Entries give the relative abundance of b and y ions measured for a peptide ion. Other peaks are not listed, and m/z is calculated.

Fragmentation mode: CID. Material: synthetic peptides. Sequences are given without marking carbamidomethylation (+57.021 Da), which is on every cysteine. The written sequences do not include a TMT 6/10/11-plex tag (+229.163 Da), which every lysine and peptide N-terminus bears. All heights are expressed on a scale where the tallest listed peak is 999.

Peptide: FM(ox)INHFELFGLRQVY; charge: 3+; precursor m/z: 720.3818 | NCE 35
444.734;255 = b5++
518.268;255 = b6++
524.274;39 = b2
562.809;39 = y9++
565.309;137 = y4
582.789;999 = b7++
636.343;39 = y10++
637.358;39 = b3
639.331;921 = b8++
678.393;98 = y5
704.872;118 = y11++
712.865;20 = b9++
735.415;411 = y6
741.376;196 = b10++
751.401;157 = b4
761.894;59 = y12++
797.918;39 = b11++
818.436;39 = y13++
875.969;216 = b12++
882.483;490 = y7
888.460;118 = b5
939.998;392 = b13++
989.532;294 = b14++
995.567;314 = y8
1124.610;314 = y9
1271.678;98 = y10

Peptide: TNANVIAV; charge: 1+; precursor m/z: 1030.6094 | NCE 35
331.218;10 = b1
445.261;40 = b2
516.298;60 = b3
630.341;360 = b4
729.409;789 = b5
842.493;999 = b6
913.530;709 = b7

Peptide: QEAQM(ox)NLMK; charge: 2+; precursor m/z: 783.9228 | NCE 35
358.229;333 = b1
376.276;999 = y1
487.271;666 = b2
507.316;333 = y2
558.308;333 = b3
686.367;666 = b4
734.443;333 = y4
1080.574;333 = y7
1191.570;333 = b8
1209.617;333 = y8